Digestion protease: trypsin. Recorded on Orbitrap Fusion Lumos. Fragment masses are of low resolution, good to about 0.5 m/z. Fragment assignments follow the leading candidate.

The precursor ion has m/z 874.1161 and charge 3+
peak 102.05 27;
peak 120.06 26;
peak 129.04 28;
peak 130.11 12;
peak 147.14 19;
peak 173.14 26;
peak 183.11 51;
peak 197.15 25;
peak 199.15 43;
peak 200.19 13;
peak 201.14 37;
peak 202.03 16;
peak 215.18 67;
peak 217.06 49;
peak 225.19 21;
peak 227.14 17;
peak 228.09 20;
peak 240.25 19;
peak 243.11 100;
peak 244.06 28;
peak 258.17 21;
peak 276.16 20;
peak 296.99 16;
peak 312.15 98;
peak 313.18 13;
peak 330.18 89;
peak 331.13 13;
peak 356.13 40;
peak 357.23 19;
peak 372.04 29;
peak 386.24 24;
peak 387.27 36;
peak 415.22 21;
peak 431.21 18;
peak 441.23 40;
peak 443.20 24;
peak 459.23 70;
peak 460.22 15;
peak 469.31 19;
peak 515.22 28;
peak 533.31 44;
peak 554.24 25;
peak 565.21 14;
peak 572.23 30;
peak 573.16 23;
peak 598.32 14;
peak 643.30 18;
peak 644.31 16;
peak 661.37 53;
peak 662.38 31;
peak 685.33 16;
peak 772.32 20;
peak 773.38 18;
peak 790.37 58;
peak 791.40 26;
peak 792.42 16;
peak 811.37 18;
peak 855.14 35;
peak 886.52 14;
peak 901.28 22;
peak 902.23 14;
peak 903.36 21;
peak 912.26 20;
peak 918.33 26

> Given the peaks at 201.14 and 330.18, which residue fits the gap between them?
Peak-to-peak difference 129.04; matches glutamate (E), residue mass 129.04.

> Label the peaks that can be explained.
120.06 = immonium F, 147.14 = y1, 173.14 = a2, 183.11 = b2-H2O, 201.14 = b2, 258.17 = y2-H2O, 276.16 = y2, 312.15 = b3-H2O, 330.18 = b3, 386.24 = y3-H2O, 415.22 = a4, 443.20 = b4, 515.22 = y4-H2O, 533.31 = y4, 572.23 = b5, 661.37 = y5, 685.33 = b6 or y11-H2O²⁺, 790.37 = y6, 791.40 = y6 M+1, 811.37 = y13²⁺, 855.14 = y14²⁺, 912.26 = y15²⁺, 918.33 = y7

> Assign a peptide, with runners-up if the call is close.
1. ISELEIINSSFENILQEKEQEK (prob. 0.99)

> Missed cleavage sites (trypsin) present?
1, namely after K18.

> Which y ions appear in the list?
y1, y2, y4, y5, y6, y7, y13, y14 and y15.